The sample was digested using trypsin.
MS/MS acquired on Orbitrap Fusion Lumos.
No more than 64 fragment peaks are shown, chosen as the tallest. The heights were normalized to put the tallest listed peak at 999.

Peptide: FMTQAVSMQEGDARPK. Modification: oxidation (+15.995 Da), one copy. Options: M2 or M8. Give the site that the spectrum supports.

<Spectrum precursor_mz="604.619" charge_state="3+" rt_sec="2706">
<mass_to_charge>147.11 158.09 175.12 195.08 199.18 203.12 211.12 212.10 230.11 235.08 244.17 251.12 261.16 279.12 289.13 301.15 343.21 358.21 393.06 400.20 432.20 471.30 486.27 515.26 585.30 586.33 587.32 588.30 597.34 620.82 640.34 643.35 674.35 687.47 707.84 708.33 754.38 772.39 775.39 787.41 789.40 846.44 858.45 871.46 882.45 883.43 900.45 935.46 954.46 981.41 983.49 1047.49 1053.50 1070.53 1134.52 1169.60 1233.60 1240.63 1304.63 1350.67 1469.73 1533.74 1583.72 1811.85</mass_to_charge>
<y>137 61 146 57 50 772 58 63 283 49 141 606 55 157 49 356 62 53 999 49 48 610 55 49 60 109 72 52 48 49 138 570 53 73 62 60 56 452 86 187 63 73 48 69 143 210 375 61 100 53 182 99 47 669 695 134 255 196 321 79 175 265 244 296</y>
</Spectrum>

The site is M8, and the peptide is written FMTQAVSM(ox)QEGDARPK. The modification must be on M8, not on M2, to fit y10 at 1134.52, y12 at 1304.63 and y14 at 1533.74.

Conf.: 99%
Fragment annotation: y1 147.11, internal TQ-H2O 212.10, internal TQ 230.11, internal SM(ox) 235.08, y2 244.17, a2 251.12, b2 279.12, internal TQA 301.15, internal MTQA 432.20, y4 471.30, y5 586.33, y6 643.35, y13-H2O 2+ 707.84, y13-NH3 2+ 708.33, y7-H2O 754.38, y7 772.39, y8-H2O 882.45, y8-NH3 883.43, y8 900.45, y9-CH4SO 983.49, y9 1047.49, y10-CH4SO 1070.53, y10 1134.52, y11-CH4SO 1169.60, y11 1233.60, y12-CH4SO 1240.63, y12 1304.63, y14-CH4SO 1469.73, y14 1533.74, parent 1811.85